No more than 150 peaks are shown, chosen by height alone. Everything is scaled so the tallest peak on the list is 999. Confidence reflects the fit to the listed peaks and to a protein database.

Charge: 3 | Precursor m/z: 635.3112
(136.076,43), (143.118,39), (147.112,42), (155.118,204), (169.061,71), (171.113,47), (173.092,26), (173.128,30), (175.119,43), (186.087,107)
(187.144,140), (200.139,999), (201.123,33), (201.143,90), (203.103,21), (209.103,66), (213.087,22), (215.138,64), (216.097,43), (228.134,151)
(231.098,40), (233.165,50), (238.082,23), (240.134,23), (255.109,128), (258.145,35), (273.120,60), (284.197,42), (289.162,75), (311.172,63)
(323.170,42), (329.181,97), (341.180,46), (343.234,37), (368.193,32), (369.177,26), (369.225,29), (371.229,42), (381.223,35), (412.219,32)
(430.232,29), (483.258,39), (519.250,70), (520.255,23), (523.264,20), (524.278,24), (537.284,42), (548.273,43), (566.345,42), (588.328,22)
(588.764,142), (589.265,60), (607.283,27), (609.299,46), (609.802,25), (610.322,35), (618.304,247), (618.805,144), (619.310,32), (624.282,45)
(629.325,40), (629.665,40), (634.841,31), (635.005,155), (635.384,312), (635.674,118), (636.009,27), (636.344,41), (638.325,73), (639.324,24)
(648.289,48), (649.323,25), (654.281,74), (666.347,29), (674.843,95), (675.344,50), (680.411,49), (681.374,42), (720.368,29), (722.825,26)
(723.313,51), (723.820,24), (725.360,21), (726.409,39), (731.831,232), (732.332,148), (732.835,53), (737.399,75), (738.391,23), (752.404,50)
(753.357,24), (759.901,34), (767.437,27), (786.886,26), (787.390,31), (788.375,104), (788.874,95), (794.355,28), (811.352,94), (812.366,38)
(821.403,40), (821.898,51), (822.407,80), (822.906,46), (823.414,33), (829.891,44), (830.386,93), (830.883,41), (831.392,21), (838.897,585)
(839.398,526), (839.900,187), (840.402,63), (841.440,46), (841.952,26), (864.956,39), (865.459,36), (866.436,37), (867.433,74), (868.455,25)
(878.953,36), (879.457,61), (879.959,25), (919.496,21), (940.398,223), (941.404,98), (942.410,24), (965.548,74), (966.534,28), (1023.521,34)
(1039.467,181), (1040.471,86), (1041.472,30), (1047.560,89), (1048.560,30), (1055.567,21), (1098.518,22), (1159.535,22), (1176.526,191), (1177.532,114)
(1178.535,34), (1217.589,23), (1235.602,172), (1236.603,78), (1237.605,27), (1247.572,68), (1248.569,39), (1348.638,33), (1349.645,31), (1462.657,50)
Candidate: [Carbamidomethyl]-GITINTAHVEYETENR, fair, 65% / something unlisted, speculative, 35%
Neutral mass: 1902.912 Da
Fragment assignments:
136.076 → imm(Y)
173.092 → int. TA
175.119 → y1
187.144 → int. IT-CO
200.139 → a2
201.143 → a2 M+1
203.103 → int. ET-CO
209.103 → int. AH
213.087 → int. ET-H2O
215.138 → int. IT
216.097 → int. NT
228.134 → b2
231.098 → int. ET
289.162 → y2
311.172 → b3-H2O
329.181 → b3
430.232 → int. TINT
519.250 → y4
520.255 → y4 M+1
588.764 → y9++
589.265 → y9++ M+1
624.282 → y10++
648.289 → y5
722.825 → y12-H2O++
723.313 → y12-NH3++
723.820 → y12-NH3++ M+1
731.831 → y12++
732.332 → y12++ M+1
732.835 → y12++ M+2
788.375 → y13++
788.874 → y13++ M+1
811.352 → y6
829.891 → y14-H2O++
830.386 → y14-NH3++
830.883 → y14-NH3++ M+1
831.392 → y14-NH3++ M+2
838.897 → y14++
839.398 → y14++ M+1
839.900 → y14++ M+2
840.402 → y14++ M+3
940.398 → y7
941.404 → y7 M+1
942.410 → y7 M+2
1039.467 → y8
1040.471 → y8 M+1
1041.472 → y8 M+2
1176.526 → y9
1177.532 → y9 M+1
1178.535 → y9 M+2
1247.572 → y10
1248.569 → y10 M+1
1462.657 → y12

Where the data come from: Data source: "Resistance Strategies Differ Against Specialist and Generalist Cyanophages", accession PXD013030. The protease here was trypsin. The fragmentation method was HCD, and the measurements were made on Q Exactive.